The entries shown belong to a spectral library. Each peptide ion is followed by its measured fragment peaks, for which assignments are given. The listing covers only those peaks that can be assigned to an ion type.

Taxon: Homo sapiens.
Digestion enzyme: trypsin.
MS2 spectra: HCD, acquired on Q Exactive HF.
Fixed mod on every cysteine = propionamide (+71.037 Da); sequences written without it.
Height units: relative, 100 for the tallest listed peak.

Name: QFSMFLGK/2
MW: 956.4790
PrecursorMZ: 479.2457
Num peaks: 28
84.0447 12 imm. Q-NH3
84.0812 37 imm. K-NH3
86.0969 100 imm. L/I
101.0713 12 a1
101.1074 3 imm. K
104.0531 10 imm. M
120.0809 36 imm. F
129.1022 38 y1-H2O
130.0862 16 y1-NH3
147.1126 26 y1
186.1235 14 y2-H2O
187.1073 4 y2-NH3
191.0844 9 internal SM-CO
204.1341 57 y2
219.0798 7 internal SM
248.1388 9 a2
258.1244 8 b2-H2O
259.1072 6 b2-NH3
317.2178 21 y3
345.1566 4 b3-H2O
346.1388 14 b3-NH3
366.1478 8 internal FSM
464.2855 25 y4
470.2413 23 precursor-H2O^2+
476.1936 9 b4-H2O
477.1809 5 b4-NH3
623.2637 10 b5-H2O
682.3572 16 y6
Est. probability: 0.99

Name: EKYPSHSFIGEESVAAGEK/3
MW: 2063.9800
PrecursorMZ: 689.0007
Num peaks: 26
147.1119 16 y1
187.0702 10 internal GE
240.1328 57 b2-H2O
258.1432 17 b2
333.1750 21 y3
403.1938 16 b3-H2O
404.2115 31 y4
406.1888 8 b7-H2O^2+
421.2056 23 b3
476.2507 9 internal KYPS
479.7225 13 b8-H2O^2+
556.2486 9 internal PSHSF
574.3220 17 y6
661.3468 30 y7
669.3316 11 internal PSHSFI
790.3918 31 y8
822.8885 32 y16^2+
895.4213 9 b17^2+
904.4244 25 y17^2+
919.4304 16 y9
958.4364 19 b8-H2O
976.4515 100 b8
1071.5127 11 b9-H2O
1089.5355 29 b9
1236.6064 14 y12
1323.6317 16 y13
Est. probability: 0.99

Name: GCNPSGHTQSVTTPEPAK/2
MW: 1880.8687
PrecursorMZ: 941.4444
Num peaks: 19
147.1130 5 y1
232.0746 7 b2
315.2011 100 y3
324.1535 5 internal PEP
346.1177 7 b3
541.2985 58 y5
696.2814 8 a7
724.2802 11 b7
760.3721 10 y15-NH3^2+
768.8818 62 y15^2+
816.9014 8 y16-H2O^2+
932.4334 25 precursor-H2O^2+
953.3771 8 b9
1057.5432 11 y10
1139.4828 9 b11
1158.5940 29 y11
1341.5906 10 b13
1536.7632 22 y15
1567.6984 11 b15
Est. probability: 0.99